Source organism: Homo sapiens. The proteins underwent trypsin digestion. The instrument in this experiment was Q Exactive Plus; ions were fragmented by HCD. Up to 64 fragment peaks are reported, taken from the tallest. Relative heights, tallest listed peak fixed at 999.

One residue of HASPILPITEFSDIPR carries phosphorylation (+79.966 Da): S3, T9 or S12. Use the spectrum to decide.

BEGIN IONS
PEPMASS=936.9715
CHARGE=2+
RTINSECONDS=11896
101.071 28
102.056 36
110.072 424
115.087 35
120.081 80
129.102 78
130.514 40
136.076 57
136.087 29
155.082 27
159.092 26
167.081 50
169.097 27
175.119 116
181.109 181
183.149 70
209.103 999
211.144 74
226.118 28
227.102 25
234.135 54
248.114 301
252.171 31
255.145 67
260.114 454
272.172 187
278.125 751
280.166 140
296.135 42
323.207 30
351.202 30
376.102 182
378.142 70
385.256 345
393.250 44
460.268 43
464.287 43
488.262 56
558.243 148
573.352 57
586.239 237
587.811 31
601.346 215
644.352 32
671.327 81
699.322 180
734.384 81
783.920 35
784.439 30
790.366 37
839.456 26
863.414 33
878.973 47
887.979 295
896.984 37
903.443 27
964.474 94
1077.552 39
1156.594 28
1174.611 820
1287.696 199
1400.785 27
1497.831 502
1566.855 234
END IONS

The site of modification is S3; the peptide is HAS[+79.9663]PILPITEFSDIPR. Localization to S3 is in line with b5 at 586.239, y10 at 1174.611 and y13 at 1497.831; localization to T9 is not. It is S3, and not S12, that fits b5 at 586.239, y10 at 1174.611 and y13 at 1497.831.

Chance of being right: 99%
What each peak is:
175.119 y1
272.172 y2
385.256 y3
734.384 y6
964.474 y8
1077.552 y9
1174.611 y10
587.811 y10(2+)
1287.696 y11
644.352 y11(2+)
1400.785 y12
1497.831 y13
209.103 b2
376.102 b3
586.239 b5
699.322 b6
255.145 y2-17
1156.594 y10-18
1566.855 y14-98
278.125 b3-98
488.262 b5-98
601.346 b6-98
181.109 a2
558.243 a5
671.327 a6
887.979 parent-98(2+)
183.149 internal PI-28
211.144 internal PI
378.142 internal S[+79.9663]PI
102.056 Imm-E
110.072 Imm-H
120.081 Imm-F